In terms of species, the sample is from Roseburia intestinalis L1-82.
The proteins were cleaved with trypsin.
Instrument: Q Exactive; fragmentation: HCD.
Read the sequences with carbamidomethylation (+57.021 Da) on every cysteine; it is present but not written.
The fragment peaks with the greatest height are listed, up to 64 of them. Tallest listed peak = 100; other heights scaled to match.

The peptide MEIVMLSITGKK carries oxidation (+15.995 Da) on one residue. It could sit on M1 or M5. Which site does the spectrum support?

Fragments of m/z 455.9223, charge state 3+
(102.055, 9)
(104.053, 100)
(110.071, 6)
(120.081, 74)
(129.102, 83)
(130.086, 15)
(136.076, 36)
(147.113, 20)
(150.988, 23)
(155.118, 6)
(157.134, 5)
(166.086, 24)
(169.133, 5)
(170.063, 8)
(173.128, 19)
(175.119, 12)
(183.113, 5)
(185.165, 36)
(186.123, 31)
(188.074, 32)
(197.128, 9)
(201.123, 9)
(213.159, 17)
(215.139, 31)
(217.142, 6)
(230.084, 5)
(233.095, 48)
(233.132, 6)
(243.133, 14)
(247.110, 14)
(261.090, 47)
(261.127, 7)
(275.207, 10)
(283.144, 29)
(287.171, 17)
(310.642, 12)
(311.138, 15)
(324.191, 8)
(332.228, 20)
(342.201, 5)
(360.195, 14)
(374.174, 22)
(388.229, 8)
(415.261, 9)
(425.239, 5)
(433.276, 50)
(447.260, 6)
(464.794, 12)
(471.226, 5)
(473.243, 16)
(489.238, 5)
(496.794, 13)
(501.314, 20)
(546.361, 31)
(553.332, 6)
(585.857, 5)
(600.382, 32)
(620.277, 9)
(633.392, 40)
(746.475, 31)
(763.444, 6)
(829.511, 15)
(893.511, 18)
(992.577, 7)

With the modification at M5, the peptide reads MEIVM[Oxidation]LSITGKK. For b2 at 261.090, b3 at 374.174 and y8 at 893.511, M5 gives a match and placement on M1 gives none.

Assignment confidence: secure
Peak identities: 102.055 [imm. E], 104.053 [imm. M], 129.102 [y1-H2O], 130.086 [y1-NH3], 147.113 [y1], 173.128 [LS-CO internal], 183.113 [LS-H2O internal], 185.165 [IV-CO internal], 186.123 [GK internal], 197.128 [IT-H2O internal], 201.123 [LS internal], 213.159 [IV internal], 215.139 [IT internal], 217.142 [y4^2], 233.095 [a2], 233.132 [M[Oxidation]L-CO internal], 243.133 [EI internal], 247.110 [VM[Oxidation] internal], 261.090 [b2], 261.127 [M[Oxidation]L internal], 275.207 [y2], 287.171 [TGK internal], 324.191 [EIV-H2O internal], 332.228 [y3], 342.201 [EIV internal], 360.195 [IVM[Oxidation] internal], 374.174 [b3], 415.261 [y4-H2O], 433.276 [y4], 447.260 [y8^2], 464.794 [y9-CH4SO^2], 473.243 [b4], 489.238 [EIVM[Oxidation] internal], 496.794 [y9^2], 546.361 [y5], 553.332 [y10^2], 620.277 [b5], 633.392 [y6], 746.475 [y7], 829.511 [y8-CH4SO], 893.511 [y8], 992.577 [y9]